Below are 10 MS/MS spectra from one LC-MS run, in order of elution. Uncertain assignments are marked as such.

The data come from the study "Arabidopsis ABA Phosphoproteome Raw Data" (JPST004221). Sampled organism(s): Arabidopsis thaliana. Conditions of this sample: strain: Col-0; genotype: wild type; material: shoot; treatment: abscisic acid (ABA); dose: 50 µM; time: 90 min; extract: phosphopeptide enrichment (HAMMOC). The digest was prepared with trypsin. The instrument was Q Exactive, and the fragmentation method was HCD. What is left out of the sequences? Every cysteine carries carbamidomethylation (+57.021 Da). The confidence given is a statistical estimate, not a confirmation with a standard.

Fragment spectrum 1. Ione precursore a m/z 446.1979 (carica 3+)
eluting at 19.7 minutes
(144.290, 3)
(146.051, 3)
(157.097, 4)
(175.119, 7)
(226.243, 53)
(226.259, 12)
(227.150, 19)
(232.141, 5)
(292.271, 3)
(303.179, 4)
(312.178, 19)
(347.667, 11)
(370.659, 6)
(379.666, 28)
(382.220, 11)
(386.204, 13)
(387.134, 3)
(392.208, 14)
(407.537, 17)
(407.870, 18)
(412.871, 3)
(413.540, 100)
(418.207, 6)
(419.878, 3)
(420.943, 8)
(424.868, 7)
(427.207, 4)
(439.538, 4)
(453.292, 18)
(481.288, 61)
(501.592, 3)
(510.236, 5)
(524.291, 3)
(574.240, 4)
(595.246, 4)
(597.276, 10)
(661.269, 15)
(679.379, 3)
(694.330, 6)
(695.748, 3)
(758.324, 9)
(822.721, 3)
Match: RVGS(+79.97)VPSM(+15.99)DHR, probability 90%
Elemental formula: C50H86N19O20PS | Precursor error: -2.7 ppm | Intensity explained: 56% | Backbone bonds with an ion: 6 of 10 | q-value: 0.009 | Observed mass: 1335.572 Da | Order not shown by the fragments: R1-V5
Fragment assignments:
(144.290, 3) [none]
(146.051, 3) [none]
(157.097, 4) [int. VG]
(175.119, 7) [y1]
(226.243, 53) [none]
(226.259, 12) [none]
(227.150, 19) [none]
(232.141, 5) [none]
(292.271, 3) [none]
(303.179, 4) [none]
(312.178, 19) [y2]
(347.667, 11) [y6-CH4SO++]
(370.659, 6) [y6-H2O++]
(379.666, 28) [y6++]
(382.220, 11) [b4-H3PO4]
(386.204, 13) [none]
(387.134, 3) [none]
(392.208, 14) [none]
(407.537, 17) [none]
(407.870, 18) [none]
(412.871, 3) [none]
(413.540, 100) [p-H3PO4+++]
(418.207, 6) [none]
(419.878, 3) [none]
(420.943, 8) [none]
(424.868, 7) [p-CH4SO+++]
(427.207, 4) [y3]
(439.538, 4) [none]
(453.292, 18) [none]
(481.288, 61) [b5-H3PO4]
(501.592, 3) [none]
(510.236, 5) [none]
(524.291, 3) [none]
(574.240, 4) [y4]
(595.246, 4) [none]
(597.276, 10) [y5-CH4SO]
(661.269, 15) [y5]
(679.379, 3) [none]
(694.330, 6) [y6-CH4SO]
(695.748, 3) [none]
(758.324, 9) [y6]
(822.721, 3) [none]

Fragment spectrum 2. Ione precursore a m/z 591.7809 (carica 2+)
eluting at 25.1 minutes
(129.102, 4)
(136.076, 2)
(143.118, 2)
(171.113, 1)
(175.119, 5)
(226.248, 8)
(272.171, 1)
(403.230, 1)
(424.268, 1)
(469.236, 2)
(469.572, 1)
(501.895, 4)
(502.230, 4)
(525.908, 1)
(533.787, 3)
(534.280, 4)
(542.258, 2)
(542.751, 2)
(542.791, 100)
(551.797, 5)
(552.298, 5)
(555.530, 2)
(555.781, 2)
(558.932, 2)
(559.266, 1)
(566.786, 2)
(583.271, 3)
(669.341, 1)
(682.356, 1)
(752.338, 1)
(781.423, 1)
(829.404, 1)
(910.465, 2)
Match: RVVS(+79.97)EEVER, probability 90%
Elemental formula: C45H80N15O20P | Precursor error: +2.6 ppm | Intensity explained: 65% | Backbone bonds with an ion: 2 of 8 | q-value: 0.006 | Observed mass: 1181.547 Da | Order not shown by the fragments: R1-E6, V7-E8
Fragment assignments:
(129.102, 4) [none]
(136.076, 2) [none]
(143.118, 2) [none]
(171.113, 1) [none]
(175.119, 5) [y1]
(226.248, 8) [none]
(272.171, 1) [none]
(403.230, 1) [y3]
(424.268, 1) [b4-H3PO4]
(469.236, 2) [none]
(469.572, 1) [none]
(501.895, 4) [none]
(502.230, 4) [none]
(525.908, 1) [none]
(533.787, 3) [none]
(534.280, 4) [none]
(542.258, 2) [none]
(542.751, 2) [none]
(542.791, 100) [p-H3PO4++]
(551.797, 5) [none]
(552.298, 5) [none]
(555.530, 2) [none]
(555.781, 2) [none]
(558.932, 2) [none]
(559.266, 1) [none]
(566.786, 2) [none]
(583.271, 3) [p-NH3++]
(669.341, 1) [none]
(682.356, 1) [b6-H3PO4]
(752.338, 1) [none]
(781.423, 1) [b7-H3PO4]
(829.404, 1) [y7-H3PO4]
(910.465, 2) [b8-H3PO4]

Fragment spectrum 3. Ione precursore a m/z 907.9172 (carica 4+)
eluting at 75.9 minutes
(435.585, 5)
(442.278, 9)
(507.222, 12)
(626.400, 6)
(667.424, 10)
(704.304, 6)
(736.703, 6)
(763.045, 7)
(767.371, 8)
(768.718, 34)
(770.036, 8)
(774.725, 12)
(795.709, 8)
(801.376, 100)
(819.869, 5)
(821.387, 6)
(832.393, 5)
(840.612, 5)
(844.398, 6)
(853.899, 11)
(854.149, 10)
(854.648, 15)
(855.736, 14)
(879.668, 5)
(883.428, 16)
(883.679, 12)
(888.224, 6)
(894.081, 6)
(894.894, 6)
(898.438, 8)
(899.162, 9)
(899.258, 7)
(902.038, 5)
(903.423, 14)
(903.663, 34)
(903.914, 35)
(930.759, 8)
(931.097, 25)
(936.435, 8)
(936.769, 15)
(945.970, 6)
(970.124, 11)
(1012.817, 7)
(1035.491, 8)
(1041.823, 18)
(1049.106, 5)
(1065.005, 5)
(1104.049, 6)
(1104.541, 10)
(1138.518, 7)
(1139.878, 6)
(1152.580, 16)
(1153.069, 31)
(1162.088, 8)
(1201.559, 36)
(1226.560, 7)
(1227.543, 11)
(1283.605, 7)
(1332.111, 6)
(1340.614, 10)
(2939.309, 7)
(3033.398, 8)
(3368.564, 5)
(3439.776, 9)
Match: no reliable match
Observed mass: 3627.640 Da

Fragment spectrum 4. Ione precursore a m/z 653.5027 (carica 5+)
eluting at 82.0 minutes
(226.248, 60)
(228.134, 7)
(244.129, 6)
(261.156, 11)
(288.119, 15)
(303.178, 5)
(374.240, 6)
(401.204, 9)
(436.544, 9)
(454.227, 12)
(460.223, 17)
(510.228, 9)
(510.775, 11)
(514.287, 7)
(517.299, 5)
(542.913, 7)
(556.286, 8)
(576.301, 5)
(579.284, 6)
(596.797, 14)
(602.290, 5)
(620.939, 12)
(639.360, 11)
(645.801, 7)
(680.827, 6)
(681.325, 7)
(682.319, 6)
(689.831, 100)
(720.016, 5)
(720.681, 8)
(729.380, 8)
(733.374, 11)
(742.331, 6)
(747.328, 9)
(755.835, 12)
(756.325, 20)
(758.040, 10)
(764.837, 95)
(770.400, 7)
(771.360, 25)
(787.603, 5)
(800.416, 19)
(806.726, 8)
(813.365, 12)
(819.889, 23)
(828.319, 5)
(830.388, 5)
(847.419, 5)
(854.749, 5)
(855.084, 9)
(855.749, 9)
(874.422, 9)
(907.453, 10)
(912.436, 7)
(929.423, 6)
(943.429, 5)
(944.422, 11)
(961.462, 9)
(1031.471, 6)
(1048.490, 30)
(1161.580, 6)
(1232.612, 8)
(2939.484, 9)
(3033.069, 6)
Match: no reliable match
Observed mass: 3262.477 Da
Part of the spectrum fits: TDALLSQALSNNSELEQK (3+), giving b3 (288.119); b4 (401.204); b5 (514.287); y4 (517.299); b7 (729.380); y6 (733.374); b8 (800.416); y7 (847.419); y8 (961.462); y9 (1048.490); y10 (1161.580); y11 (1232.612)

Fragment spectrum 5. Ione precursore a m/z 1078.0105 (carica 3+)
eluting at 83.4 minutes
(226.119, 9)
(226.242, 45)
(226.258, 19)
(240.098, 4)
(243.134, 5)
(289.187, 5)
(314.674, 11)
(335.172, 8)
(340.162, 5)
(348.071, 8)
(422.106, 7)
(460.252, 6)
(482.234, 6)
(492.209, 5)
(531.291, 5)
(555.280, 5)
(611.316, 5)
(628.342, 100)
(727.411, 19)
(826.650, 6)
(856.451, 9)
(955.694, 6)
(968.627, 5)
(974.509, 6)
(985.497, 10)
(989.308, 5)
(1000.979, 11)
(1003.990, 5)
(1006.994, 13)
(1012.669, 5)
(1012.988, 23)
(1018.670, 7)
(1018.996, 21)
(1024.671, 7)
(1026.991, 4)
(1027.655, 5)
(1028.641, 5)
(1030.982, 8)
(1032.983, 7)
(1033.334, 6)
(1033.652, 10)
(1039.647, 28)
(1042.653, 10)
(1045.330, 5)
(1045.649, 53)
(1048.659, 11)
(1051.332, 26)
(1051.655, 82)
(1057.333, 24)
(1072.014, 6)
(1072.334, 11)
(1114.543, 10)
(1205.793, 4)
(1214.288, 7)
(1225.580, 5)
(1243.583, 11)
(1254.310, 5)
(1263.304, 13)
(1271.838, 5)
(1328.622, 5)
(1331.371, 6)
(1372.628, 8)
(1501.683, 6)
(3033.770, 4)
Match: no confident match
Observed mass: 3231.010 Da

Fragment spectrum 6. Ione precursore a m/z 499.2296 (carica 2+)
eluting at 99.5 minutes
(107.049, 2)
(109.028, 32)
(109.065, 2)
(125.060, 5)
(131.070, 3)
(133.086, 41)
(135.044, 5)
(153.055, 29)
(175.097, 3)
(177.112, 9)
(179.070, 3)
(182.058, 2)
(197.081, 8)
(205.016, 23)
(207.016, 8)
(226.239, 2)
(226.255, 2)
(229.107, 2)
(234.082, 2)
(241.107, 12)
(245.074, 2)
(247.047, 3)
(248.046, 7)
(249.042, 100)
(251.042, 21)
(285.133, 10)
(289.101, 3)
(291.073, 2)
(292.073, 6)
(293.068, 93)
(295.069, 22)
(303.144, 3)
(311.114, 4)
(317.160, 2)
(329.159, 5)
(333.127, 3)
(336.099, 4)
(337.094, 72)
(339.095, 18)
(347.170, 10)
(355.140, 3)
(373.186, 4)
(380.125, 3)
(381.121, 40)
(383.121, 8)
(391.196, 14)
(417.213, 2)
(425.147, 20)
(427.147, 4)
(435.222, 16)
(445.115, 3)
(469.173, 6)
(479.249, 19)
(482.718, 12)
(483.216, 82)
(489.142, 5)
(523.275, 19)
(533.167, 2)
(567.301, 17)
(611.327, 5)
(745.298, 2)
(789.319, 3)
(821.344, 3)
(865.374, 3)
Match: no peptide assigned
Observed mass: 996.445 Da

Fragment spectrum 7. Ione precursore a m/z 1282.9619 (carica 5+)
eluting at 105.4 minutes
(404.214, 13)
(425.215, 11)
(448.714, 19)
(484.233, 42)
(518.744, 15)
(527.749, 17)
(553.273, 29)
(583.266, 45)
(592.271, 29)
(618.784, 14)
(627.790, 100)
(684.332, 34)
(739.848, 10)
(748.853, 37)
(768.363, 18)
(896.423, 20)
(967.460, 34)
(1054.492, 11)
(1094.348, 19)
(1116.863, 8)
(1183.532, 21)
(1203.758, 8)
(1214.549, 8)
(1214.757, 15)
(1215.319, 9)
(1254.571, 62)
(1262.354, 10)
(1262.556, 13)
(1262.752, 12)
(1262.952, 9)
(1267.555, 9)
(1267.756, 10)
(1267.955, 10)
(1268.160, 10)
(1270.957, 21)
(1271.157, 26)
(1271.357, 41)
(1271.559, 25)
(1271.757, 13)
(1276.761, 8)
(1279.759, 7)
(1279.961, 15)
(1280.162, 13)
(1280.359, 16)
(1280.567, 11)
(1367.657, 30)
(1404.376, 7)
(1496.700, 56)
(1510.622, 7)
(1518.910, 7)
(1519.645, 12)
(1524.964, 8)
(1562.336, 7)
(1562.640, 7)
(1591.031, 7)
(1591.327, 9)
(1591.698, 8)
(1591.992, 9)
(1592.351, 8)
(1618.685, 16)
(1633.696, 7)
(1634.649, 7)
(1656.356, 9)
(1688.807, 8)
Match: unassigned
Observed mass: 6409.773 Da

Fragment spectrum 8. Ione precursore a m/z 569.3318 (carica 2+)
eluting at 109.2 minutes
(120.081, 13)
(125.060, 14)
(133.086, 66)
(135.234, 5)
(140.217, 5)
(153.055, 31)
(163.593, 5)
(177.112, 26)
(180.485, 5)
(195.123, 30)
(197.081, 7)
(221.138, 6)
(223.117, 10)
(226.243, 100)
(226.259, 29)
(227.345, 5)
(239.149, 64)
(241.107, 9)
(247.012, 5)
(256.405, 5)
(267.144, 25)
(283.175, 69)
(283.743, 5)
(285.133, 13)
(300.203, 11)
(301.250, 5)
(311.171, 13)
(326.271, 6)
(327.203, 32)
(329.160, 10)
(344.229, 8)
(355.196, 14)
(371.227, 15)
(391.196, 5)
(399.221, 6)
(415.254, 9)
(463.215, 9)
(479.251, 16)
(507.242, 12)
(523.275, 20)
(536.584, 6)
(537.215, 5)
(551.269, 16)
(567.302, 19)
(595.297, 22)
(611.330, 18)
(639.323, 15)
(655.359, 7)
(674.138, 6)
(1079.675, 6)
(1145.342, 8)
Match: no confident match
Observed mass: 1136.649 Da

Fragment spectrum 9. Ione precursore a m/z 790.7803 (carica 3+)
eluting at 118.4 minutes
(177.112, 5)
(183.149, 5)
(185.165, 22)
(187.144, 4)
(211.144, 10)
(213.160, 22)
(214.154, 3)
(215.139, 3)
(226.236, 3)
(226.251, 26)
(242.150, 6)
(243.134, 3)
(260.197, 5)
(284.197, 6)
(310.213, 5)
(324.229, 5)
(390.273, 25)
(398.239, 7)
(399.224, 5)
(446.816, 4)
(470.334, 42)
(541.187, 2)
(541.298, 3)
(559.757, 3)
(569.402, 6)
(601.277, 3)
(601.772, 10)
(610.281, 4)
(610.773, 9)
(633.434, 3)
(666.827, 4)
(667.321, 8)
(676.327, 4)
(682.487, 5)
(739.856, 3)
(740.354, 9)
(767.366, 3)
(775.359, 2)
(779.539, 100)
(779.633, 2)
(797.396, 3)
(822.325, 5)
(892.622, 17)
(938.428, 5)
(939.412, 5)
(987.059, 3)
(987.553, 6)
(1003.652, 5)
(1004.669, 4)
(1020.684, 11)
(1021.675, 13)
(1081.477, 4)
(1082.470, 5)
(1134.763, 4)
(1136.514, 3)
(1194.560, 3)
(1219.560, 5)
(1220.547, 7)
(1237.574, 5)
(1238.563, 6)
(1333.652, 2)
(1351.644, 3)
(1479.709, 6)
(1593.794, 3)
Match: unidentified
Observed mass: 2369.319 Da

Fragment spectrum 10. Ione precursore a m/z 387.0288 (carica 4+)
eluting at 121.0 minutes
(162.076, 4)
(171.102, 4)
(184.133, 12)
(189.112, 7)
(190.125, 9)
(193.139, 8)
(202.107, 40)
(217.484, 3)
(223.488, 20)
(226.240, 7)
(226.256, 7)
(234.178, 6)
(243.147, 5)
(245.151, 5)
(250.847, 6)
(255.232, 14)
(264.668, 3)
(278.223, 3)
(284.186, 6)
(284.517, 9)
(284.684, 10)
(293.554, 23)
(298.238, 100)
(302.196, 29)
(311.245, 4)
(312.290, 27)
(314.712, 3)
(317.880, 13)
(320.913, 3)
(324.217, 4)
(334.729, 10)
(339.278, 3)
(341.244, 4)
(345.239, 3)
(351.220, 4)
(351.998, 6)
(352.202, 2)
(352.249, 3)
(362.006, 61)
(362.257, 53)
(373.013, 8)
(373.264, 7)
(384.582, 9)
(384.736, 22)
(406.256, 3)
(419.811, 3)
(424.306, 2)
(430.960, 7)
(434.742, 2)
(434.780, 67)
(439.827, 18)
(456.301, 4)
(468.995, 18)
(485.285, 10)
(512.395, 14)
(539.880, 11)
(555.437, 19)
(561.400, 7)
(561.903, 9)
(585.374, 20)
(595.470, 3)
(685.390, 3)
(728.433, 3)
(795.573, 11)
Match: no reliable match
Observed mass: 1544.086 Da